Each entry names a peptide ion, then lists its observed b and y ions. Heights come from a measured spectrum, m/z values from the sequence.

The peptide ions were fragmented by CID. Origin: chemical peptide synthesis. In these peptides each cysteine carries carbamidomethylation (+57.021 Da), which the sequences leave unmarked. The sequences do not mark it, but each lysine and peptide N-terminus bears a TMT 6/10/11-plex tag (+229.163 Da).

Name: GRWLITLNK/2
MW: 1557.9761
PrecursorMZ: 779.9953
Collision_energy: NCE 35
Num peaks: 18
376.276 82 y1
443.293 36 b2
490.319 50 y2
535.340 7 b7²⁺
558.853 4 y7²⁺
592.361 14 b8²⁺
603.403 36 y3
629.372 14 b3
636.903 7 y8²⁺
704.450 100 y4
742.456 32 b4
817.534 29 y5
855.540 39 b5
930.619 29 y6
956.588 14 b6
1069.672 25 b7
1116.698 71 y7
1183.715 57 b8

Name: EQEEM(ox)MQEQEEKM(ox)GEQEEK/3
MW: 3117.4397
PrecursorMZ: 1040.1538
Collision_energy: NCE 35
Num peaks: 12
376.276 17 y1
505.318 17 y2
616.314 17 b3
745.357 33 b4
762.419 17 y4
791.413 17 y9²⁺
919.964 17 y11²⁺
948.484 33 y6
1012.471 100 b12²⁺
1179.021 33 b15²⁺
1307.572 33 b17²⁺
1372.093 33 b18²⁺

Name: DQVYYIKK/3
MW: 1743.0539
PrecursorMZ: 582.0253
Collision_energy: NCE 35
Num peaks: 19
188.642 2 y1²⁺
345.197 43 b1
367.270 10 y2²⁺
376.276 27 y1
423.812 18 y3²⁺
473.256 23 b2
505.344 32 y4²⁺
572.324 21 b3
586.876 15 y5²⁺
636.410 29 y6²⁺
684.900 23 b7²⁺
700.439 100 y7²⁺
733.534 16 y2
735.387 23 b4
846.618 7 y3
898.451 12 b5
1009.681 7 y4
1011.535 7 b6
1172.744 4 y5